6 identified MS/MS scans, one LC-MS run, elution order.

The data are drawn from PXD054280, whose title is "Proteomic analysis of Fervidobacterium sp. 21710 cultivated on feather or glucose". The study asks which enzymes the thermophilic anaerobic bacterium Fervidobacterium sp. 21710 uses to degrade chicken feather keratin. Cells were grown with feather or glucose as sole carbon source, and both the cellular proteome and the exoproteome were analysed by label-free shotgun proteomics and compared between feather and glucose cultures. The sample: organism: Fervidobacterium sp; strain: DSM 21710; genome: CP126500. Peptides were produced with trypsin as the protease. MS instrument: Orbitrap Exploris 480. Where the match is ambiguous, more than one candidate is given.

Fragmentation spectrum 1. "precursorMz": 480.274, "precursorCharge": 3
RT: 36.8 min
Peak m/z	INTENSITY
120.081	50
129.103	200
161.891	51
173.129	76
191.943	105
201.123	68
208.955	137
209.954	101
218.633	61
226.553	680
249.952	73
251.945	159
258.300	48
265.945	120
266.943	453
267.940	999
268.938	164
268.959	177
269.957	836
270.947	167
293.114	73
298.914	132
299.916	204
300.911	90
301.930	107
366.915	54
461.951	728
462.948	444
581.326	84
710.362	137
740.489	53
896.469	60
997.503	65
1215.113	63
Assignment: KTVITSVEMFRK - 0.90
Modified residues: none
Theoretical neutral mass: 1437.8014 Da
Explained intensity: 8%
Labelled peaks:
y4: 581.326
y5: 710.362
y7: 896.469
y8: 997.503
y1-H2O: 129.103
imm F: 120.081

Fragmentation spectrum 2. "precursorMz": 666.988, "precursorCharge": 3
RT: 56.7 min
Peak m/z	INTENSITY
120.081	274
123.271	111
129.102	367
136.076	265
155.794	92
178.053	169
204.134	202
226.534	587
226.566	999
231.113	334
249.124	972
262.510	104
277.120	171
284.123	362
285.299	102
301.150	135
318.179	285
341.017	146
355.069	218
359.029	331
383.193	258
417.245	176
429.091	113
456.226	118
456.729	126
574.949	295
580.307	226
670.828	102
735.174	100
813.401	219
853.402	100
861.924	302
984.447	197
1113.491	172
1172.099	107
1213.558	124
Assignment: EFPGEVKVEGDTMYVNGK - 0.99
Modified residues: none
Theoretical neutral mass: 1997.9404 Da
Explained intensity: 57%
Labelled peaks:
y2: 204.134
y3: 318.179
y4: 417.245
y5: 580.307
y9: 984.447
y10: 1113.491
y12²⁺: 670.828
y15²⁺: 813.401
y16²⁺: 861.924
y16³⁺: 574.949
b2: 277.120
y1-H2O: 129.102
y3-NH3: 301.150
y16-NH3²⁺: 853.402
a2: 249.124
int PGE: 284.123
int PGEV: 383.193
imm F: 120.081
imm Y: 136.076

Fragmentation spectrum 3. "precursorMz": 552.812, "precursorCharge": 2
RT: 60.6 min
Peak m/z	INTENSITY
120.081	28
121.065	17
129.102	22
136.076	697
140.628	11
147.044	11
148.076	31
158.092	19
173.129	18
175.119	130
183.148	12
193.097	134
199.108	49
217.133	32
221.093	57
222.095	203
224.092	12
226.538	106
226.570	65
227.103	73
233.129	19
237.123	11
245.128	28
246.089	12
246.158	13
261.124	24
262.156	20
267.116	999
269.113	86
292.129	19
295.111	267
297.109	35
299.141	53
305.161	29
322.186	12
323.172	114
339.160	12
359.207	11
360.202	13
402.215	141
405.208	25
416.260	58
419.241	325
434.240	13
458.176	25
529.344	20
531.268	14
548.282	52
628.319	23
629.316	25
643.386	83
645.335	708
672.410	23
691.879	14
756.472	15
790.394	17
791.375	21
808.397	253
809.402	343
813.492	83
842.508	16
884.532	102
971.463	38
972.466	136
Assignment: GYAGLNIGIAR - 0.99
Modified residues: none
Theoretical neutral mass: 1103.6087 Da
Explained intensity: 24%
Labelled peaks:
y1: 175.119
y2: 246.158
y4: 416.260
y5: 529.344
y6: 643.386
y7: 756.472
y8: 813.492
y9: 884.532
b2: 221.093
b3: 292.129
y1-NH3: 158.092
a2: 193.097
imm Y: 136.076
Probable second peptide in the scan: MYYPEPFR [z=2] - b2 295.111, y2 322.186, y3 419.241, b3 458.176, y4 548.282, y5 645.335, y6 808.397, y7 971.463

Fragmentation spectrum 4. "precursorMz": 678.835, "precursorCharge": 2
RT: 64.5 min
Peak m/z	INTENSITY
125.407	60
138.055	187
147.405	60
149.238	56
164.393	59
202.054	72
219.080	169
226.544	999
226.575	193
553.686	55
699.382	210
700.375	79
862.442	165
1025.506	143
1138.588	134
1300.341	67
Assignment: AM(+15.99)LYYPQELGR - 0.90
Modified residues: oxidation on M2
Theoretical neutral mass: 1355.6544 Da
Explained intensity: 30%
Labelled peaks:
y6: 699.382
y7: 862.442
y8: 1025.506
y9: 1138.588
b2: 219.080

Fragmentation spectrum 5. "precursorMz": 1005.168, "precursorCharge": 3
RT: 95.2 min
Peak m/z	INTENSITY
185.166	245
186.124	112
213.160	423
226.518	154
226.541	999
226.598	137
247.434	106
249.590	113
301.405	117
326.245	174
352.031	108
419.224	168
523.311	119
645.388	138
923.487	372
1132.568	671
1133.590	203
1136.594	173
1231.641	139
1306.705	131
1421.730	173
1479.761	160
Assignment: VIIADNPNNNEGNNIDGLNVYDIINASK - 0.90
Modified residues: none
Theoretical neutral mass: 3012.4789 Da
Explained intensity: 39%
Labelled peaks:
y4: 419.224
y6: 645.388
y8: 923.487
y10: 1136.594
y12: 1306.705
y13: 1421.730
b2: 213.160
b3: 326.245
a2: 185.166

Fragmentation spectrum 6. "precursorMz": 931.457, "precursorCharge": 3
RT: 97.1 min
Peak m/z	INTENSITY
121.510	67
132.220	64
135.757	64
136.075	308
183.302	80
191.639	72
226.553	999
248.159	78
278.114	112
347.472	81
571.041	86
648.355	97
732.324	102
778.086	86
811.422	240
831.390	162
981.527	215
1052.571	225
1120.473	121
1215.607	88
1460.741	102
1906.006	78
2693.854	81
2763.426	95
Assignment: YNEDPIVSSDIVGSTYAGIYDATLTK - 0.90
Modified residues: none
Theoretical neutral mass: 2791.3440 Da
Explained intensity: 50%
Labelled peaks:
y2: 248.159
y6: 648.355
y7: 811.422
y9: 981.527
y10: 1052.571
y11: 1215.607
y14: 1460.741
b2: 278.114
b6: 732.324
b7: 831.390
b10: 1120.473
imm Y: 136.075